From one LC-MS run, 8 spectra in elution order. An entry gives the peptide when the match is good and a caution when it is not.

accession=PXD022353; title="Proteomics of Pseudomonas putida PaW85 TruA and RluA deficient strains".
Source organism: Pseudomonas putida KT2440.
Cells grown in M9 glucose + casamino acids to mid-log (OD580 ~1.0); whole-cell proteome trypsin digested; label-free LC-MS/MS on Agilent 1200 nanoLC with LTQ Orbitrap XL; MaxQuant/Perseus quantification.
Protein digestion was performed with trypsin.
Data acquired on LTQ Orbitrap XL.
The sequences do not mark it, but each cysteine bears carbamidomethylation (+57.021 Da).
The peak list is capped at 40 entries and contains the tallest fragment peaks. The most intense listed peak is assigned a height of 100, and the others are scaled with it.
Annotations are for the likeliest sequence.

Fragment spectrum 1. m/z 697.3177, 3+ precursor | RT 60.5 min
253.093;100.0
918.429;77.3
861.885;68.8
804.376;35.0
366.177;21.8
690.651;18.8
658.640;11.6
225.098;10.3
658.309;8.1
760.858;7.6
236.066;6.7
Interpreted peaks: 760.858 (y14++), 804.376 (y15++), 861.885 (y16++), 918.429 (y17++), 658.309 (y18+++), 253.093 (b2), 366.177 (b3), 225.098 (a2), 690.651 (precursor-H2O+++), 658.640 (y18+++ M+1)
Best match: DHLDSGSVSSPNRETEAMR at M+2
Est. probability: 45%
Lower-ranked matches: DHLDSGSVASPNRETEAM[+15.9949]R at M+2 (15%)
Precursor neutral mass: 2088.931 Da (M+2 peak)

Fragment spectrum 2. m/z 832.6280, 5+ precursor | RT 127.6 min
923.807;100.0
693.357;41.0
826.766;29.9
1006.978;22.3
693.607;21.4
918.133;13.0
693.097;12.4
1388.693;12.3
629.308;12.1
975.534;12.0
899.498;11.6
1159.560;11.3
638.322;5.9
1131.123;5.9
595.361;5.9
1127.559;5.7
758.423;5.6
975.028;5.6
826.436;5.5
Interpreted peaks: 1159.560 (y22++), 595.361 (b5), 758.423 (b6), 638.322 (b12++), 629.308 (b12-H2O++)
Best match: RDPLLYSAGSQSLPGLGKPSQPHN[+0.9840]GTLAVSSNNHTVVDSR at M+1
Est. probability: 30%
Lower-ranked matches: RDPLLYSAGSQSLPGLGKPSQPHNGTLAVSSNNHTVVDSR at M+2 (15%); RDPLLYSAGSQSLPGLGKPSQPHNGTLAVSSN[+0.9840]NHTVVDSR at M+1 (5%); RDPLLYSAGSQSLPGLGKPSQPHNGTLAVSSNN[+0.9840]HTVVDSR at M+1 (5%)
Precursor neutral mass: 4158.104 Da (M+1 peak)

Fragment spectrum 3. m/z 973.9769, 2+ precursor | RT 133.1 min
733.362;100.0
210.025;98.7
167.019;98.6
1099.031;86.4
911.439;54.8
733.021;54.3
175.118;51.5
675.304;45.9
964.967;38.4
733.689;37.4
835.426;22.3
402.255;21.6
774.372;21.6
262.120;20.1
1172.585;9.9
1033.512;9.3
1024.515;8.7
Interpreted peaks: 175.118 (y1), 675.304 (y6), 774.372 (y7), 911.439 (y8), 1024.515 (y9), 262.120 (b2)
Best match: FNAQAQNFIHVAAENDR at M+2
Est. probability: 90%
Modified residues: none; Formula: C84H125N27O27; Taxon: Pseudomonas putida; Precursor neutral mass: 1945.939 Da (M+2 peak)

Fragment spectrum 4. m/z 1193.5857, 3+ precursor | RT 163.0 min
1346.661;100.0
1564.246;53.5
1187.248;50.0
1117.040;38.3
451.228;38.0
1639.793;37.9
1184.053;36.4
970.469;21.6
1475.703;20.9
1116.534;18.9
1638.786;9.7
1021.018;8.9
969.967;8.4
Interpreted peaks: 1346.661 (y12), 1475.703 (y13), 1638.786 (y14), 1564.246 (y28++), 451.228 (b4), 970.469 (b18++), 1116.534 (b20++), 1187.248 (precursor-H2O+++), 1117.040 (b20++ M+1), 1639.793 (y14 M+1)
Best match: ELAHPHVVAIGETGLDYHYEPEAAELQQASFR at M+1
Est. probability: 60%
Precursor neutral mass: 3577.735 Da (M+1 peak)

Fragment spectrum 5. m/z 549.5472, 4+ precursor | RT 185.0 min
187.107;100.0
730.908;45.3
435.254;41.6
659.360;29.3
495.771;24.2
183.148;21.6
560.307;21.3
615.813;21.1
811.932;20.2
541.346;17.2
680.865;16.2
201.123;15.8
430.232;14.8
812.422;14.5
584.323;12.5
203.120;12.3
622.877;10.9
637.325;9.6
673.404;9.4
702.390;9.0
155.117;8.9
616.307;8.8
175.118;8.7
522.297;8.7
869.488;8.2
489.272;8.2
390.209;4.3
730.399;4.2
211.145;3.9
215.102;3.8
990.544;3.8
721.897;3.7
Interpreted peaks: 175.118 (y1), 522.297 (y4), 637.325 (y5), 990.544 (y9), 495.771 (y9++), 680.865 (y12++), 730.399 (y13++), 811.932 (y14++), 584.323 (y15+++), 215.102 (b2), 615.813 (y11-NH3++), 721.897 (y13-NH3++), 187.107 (a2), 201.123 (int. LS)
Best match: DVDIKYVLQEGPAKDLSFR at M+2
Est. probability: 85%
Lower-ranked matches: DIDVKYVLQEGPAKDLSFR at M+2 (15%)
Modified residues: none; Formula: C99H157N25O31; Taxon: Pseudomonas putida; Precursor neutral mass: 2194.160 Da (M+2 peak)

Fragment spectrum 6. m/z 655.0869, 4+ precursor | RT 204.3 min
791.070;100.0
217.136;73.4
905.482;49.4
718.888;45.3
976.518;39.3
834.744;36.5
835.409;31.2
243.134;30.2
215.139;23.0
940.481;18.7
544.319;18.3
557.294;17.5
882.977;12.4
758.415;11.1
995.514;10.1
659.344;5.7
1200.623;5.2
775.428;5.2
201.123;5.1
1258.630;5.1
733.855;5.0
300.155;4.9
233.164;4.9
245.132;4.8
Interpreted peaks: 544.319 (y5), 659.344 (y6), 758.415 (y7), 905.482 (y8), 976.518 (y9), 557.294 (y10++), 1200.623 (y11), 791.070 (y22+++), 834.744 (y23+++), 245.132 (b2), 217.136 (a2), 201.123 (int. LS)
Best match: LMGANREQMLSALSHAFVDGQALR at M+2
Est. probability: 90%
Modified residues: none; Formula: C111H183N35O34S2; Taxon: Pseudomonas putida; Precursor neutral mass: 2616.318 Da (M+2 peak)

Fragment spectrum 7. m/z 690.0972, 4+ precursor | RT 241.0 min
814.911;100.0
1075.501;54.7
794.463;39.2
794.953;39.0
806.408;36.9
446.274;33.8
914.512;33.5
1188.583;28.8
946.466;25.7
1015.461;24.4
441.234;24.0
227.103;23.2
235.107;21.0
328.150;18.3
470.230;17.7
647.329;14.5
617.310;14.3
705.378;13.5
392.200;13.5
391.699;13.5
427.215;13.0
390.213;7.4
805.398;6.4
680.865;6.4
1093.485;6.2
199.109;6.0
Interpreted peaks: 470.230 (y4), 617.310 (y5), 946.466 (y8), 1075.501 (y9), 1188.583 (y10), 814.911 (y14++), 1015.461 (b10), 806.408 (y14-NH3++), 199.109 (int. PE-CO), 227.103 (int. PE), 328.150 (int. PET), 441.234 (int. IPET)
Best match: APMISVNCAAIPETLIESELFGHEK at M+1
Est. probability: 90%
Modified residues: only the fixed ones; Formula: C121H194N30O39S2; Taxon: Pseudomonas putida; Precursor neutral mass: 2756.360 Da (M+1 peak)

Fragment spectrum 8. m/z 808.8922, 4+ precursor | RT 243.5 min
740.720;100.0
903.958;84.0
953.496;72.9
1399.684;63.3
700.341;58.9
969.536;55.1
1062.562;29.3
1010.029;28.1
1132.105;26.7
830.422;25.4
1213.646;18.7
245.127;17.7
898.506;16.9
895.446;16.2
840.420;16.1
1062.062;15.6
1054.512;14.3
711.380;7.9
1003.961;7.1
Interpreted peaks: 711.380 (y7), 840.420 (y8), 1054.512 (y10), 1399.684 (y13), 700.341 (y13++)
Best match: AFPDVLAEAQALGYAEADPTFDVEGIDAAHK at M+1
Est. probability: 60%
Precursor neutral mass: 3231.540 Da (M+1 peak)